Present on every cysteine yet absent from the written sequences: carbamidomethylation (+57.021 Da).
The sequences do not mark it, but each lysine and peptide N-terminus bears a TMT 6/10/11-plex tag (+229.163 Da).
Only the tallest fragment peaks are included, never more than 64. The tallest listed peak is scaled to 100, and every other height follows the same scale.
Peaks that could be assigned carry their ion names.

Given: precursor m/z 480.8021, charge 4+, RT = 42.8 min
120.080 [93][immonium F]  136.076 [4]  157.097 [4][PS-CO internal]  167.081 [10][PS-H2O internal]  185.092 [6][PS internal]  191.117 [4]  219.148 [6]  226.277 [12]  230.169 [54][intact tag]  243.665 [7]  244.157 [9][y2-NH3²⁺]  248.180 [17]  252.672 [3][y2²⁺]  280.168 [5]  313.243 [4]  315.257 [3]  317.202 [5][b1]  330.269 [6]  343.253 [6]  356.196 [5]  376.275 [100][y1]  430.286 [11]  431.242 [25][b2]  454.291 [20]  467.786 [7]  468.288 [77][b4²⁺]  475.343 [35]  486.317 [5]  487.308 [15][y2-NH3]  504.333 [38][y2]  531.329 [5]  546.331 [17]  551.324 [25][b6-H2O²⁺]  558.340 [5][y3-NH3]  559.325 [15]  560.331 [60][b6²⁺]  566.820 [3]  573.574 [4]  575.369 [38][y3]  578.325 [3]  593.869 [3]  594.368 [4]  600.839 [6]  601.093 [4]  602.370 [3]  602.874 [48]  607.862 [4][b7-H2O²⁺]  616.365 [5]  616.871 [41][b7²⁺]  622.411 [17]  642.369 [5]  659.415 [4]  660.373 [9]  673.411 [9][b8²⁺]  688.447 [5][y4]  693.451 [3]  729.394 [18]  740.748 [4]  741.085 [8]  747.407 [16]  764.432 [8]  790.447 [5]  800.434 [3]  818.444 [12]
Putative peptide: SNFKPSLLAQK
ID confidence: high, 99%
Modifications: only the fixed ones
Error: -1.0 ppm
From protein: AP-2 complex subunit mu (AP2M1, Q96CW1)
Position in protein: 309-319

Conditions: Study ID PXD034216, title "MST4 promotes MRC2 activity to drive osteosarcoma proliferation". Sample source (organism): Homo sapiens. Recorded for this sample: strain: SaOS-2; material: osteosarcoma cells; tmt mix: MST4 overexpression and empty vector control, three replicates each. Proteolysis was carried out with trypsin. Instrument: Orbitrap Fusion (fragmentation by HCD).